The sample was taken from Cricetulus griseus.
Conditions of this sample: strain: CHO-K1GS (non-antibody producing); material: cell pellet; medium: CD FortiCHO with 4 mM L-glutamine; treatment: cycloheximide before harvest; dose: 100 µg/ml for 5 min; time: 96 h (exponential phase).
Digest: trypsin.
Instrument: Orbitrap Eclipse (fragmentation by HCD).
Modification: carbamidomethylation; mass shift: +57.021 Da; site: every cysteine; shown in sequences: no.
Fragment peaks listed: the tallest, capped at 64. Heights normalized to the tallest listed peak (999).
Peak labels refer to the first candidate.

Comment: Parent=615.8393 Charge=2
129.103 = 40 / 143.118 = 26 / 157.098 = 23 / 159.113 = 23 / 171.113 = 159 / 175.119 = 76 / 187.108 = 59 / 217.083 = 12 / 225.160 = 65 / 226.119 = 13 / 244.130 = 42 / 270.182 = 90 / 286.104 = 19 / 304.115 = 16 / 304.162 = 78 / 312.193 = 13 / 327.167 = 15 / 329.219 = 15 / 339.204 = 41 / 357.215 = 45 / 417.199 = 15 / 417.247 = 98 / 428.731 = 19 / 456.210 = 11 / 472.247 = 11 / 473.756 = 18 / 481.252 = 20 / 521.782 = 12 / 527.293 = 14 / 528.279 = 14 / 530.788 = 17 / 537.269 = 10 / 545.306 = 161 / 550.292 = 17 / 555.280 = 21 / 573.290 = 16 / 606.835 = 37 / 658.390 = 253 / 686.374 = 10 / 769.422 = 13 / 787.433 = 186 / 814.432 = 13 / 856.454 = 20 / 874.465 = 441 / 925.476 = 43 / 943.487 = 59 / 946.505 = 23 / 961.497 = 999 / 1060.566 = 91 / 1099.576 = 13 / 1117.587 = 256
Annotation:
129.103: internal GV-CO
143.118: a2
157.098: internal GV
159.113: internal VS-CO
171.113: b2
175.119: y1
187.108: internal VS
217.083: internal SE
226.119: internal GVS-H2O
244.130: internal GVS
270.182: b3
286.104: internal SSE-H2O
304.115: internal SSE
304.162: y2
329.219: a4
339.204: b4-H2O
357.215: b4
417.199: internal SSEL
417.247: y3
428.731: y7-H2O^2+
472.247: y8-H2O^2+
481.252: y8^2+
521.782: y9-H2O^2+
527.293: y4-H2O
528.279: y4-NH3
530.788: y9^2+
545.306: y4
550.292: y10-H2O^2+
555.280: b6-H2O
573.290: b6
606.835: precursor-H2O^2+
658.390: y5
686.374: b7
769.422: y6-H2O
787.433: y6
814.432: b8
856.454: y7-H2O
874.465: y7
943.487: y8-H2O
961.497: y8
1060.566: y9
1099.576: y10-H2O
1117.587: y10
First choice: LGVSSELQIER
How sure: 0.99
Modifications: none | Elemental formula: C52H91N15O19 | Share of listed intensity explained: 95% | Species: Cricetulus griseus | Neutral mass: 1229.664 Da